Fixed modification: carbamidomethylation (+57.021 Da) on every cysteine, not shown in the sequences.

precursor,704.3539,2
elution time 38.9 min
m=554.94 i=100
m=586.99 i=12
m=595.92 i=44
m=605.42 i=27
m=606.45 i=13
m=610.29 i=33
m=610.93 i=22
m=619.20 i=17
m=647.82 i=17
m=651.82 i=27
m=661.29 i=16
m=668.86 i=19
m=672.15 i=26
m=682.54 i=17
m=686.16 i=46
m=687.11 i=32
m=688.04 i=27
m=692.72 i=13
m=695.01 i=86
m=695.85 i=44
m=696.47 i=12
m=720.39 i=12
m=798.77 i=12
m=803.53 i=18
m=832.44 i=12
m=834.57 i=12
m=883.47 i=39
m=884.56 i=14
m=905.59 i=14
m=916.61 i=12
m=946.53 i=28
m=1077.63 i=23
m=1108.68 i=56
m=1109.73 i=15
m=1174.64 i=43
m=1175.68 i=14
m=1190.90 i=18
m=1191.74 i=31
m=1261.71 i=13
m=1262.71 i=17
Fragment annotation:
605.42 → y5
720.39 → y6
883.47 → y7
1108.68 → y9
554.94 → y9(2+)
647.82 → y11(2+)
803.53 → b7
916.61 → b8
1174.64 → b10
1261.71 → b11
606.45 → y5+i
884.56 → y7+i
1109.73 → y9+i
1175.68 → b10+i
Matches:
- LGEPKYDLEESK	99%
Calculated monoisotopic mass: 1406.6929 Da
Cleavages seen: 8 of 11
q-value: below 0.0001
Protein match: DNA-directed RNA polymerase subunit beta (rpoB, A6QEJ4)
Position in protein: 71-82
Species: Staphylococcus aureus
Precursor neutral mass: 1406.693 Da
Stretches of unproven order: G2-E3, P4-K5

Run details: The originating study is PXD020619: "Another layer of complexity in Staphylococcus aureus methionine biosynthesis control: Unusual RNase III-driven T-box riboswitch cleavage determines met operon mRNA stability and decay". The sample was prepared from Staphylococcus aureus subsp. aureus str. Newman. Conditions of this sample: strain: Newman; material: cells; medium: chemically defined medium without methionine; treatment: methionine addition after methionine deprivation; dose: 10 mM methionine; time: 240 min after methionine addition; method: Orbitrap Elite, label-free. Proteolysis was carried out with trypsin. Fragmentation = CID. Low-resolution MS/MS; allow 0.5 m/z on fragment masses.